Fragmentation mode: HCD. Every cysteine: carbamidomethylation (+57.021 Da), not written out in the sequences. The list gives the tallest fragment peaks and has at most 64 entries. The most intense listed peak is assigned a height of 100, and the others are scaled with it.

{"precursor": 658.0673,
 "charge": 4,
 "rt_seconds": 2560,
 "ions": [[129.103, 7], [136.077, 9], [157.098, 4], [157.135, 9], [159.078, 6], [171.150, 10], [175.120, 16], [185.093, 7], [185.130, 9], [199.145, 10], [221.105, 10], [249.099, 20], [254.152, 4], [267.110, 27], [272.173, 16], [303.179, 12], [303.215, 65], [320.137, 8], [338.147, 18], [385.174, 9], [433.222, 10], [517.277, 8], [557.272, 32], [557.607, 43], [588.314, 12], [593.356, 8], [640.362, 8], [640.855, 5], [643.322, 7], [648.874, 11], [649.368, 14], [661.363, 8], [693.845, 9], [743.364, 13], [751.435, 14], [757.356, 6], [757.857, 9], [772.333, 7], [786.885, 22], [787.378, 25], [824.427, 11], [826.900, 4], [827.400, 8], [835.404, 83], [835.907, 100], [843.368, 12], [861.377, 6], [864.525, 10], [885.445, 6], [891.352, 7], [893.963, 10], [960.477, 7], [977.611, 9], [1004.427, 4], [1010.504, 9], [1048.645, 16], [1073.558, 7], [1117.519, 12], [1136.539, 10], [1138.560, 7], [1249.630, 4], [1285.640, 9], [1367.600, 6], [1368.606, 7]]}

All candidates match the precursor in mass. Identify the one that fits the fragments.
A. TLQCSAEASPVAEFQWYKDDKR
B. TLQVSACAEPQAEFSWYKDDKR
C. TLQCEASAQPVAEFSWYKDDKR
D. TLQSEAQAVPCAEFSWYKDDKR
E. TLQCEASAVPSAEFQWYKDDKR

It is E, TLQCEASAVPSAEFQWYKDDKR. Matched fragment ions of the b and y series: 10 for A, 8 for B, 6 for C, 5 for D and 13 for E.

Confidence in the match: confident
Annotation:
y13 2+ M+1	835.907
y13 2+	835.404
y2	303.215
y13 3+ M+1	557.607
y13 3+	557.272
y12 2+	786.885
y1	175.120
y11 2+	743.364
b8-H2O	843.368
y6	824.427
y7	1010.504
internal PSAE	385.174
imm. Y	136.077
y9	1285.640
y5	661.363
b7-H2O	772.333
y8	1138.560
y9 2+	643.322
b8	861.377
y13-NH3 2+	826.900